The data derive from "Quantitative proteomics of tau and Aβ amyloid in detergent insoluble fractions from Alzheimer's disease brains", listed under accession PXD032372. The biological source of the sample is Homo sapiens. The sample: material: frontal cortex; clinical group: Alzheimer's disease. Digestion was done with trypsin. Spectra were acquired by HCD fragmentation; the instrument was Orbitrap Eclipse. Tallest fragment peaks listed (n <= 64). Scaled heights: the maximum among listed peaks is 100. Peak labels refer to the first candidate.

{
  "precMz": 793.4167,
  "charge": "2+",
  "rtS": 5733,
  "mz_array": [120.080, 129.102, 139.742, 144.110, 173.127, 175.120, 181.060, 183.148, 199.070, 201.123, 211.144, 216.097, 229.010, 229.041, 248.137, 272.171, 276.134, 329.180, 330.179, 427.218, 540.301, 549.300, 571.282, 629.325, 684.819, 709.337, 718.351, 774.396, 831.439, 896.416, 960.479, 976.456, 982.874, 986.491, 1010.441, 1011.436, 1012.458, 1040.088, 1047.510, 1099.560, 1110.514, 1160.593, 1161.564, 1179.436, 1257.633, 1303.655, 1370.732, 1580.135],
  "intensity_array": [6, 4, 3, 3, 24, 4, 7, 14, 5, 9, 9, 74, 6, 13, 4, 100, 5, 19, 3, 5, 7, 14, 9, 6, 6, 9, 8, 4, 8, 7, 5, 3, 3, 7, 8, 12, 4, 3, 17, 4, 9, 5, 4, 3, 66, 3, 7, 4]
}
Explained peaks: 120.080 [Imm-F], 173.127 [internal IS-CO], 175.120 [y1], 183.148 [internal LP-CO], 199.070 [b2-NH3], 201.123 [internal IS], 211.144 [internal LP], 216.097 [b2], 272.171 [y2], 329.180 [b3], 427.218 [internal PISE], 540.301 [internal PISEL], 571.282 [y5], 629.325 [y11^2], 718.351 [y6], 831.439 [y7], 960.479 [y8], 1047.510 [y9], 1160.593 [y10], 1257.633 [y11], 1370.732 [y12]
Top candidate: SQLPISELFSPDPR (prob. 99%)
Error: +2.6 ppm | Explained intensity: 72% | Backbone bonds with an ion: 10 of 13 | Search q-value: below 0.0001 | Species: Homo sapiens | Precursor neutral mass: 1584.819 Da